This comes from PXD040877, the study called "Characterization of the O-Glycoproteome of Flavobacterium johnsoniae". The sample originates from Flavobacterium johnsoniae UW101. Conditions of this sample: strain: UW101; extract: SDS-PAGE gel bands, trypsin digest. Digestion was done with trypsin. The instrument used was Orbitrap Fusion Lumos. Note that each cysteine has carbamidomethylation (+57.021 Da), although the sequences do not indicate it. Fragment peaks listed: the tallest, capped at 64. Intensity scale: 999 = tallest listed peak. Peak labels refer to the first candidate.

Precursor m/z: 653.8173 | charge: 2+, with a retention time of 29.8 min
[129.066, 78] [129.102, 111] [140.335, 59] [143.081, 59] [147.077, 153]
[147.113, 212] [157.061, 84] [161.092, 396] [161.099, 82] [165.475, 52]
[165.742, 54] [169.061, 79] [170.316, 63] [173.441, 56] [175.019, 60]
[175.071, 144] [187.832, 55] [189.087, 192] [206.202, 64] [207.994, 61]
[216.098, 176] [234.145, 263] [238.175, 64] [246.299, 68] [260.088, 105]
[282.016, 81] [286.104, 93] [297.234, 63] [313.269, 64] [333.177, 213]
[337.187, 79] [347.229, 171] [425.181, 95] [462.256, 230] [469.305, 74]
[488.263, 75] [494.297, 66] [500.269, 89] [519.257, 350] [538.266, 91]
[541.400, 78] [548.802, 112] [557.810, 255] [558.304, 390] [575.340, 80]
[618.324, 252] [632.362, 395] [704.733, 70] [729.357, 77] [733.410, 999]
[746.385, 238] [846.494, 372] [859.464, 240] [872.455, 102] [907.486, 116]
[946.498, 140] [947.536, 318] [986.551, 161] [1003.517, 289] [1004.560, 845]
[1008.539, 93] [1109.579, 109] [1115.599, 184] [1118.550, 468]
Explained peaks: 147.113 [y1], 333.177 [y3], 519.257 [y4], 618.324 [y5], 746.385 [y6], 859.464 [y7], 946.498 [y8], 1003.517 [y9], 1118.550 [y10], 189.087 [b2], 129.102 [y1-H2O], 729.357 [y6-NH3], 286.104 [b3-H2O], 161.092 [a2], 260.088 [internal SDG]
Sequences that fit:
  TSDGSLQVWGEK | 99%
Modified residues: none; Chemical formula: C56H87N15O21; Calculated mass: 1305.6201 Da; Matched intensity: 31%; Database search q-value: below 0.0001; From protein: Conserved repeat domain protein (Fjoh_3952, A5FCV7); Location: 77-88; Organism: Flavobacterium johnsoniae; Neutral mass: 1305.620 Da; Order not fixed by the main ion series: T1-S2, G10-E11
Probably mixed in: SSQGTITGIDLSK [z=2] - 175.071 [b2], 234.145 [y2], 347.229 [y3], 462.256 [y4], 575.340 [y5], 632.362 [y6], 733.410 [y7], 846.494 [y8], 947.536 [y9], 1004.560 [y10]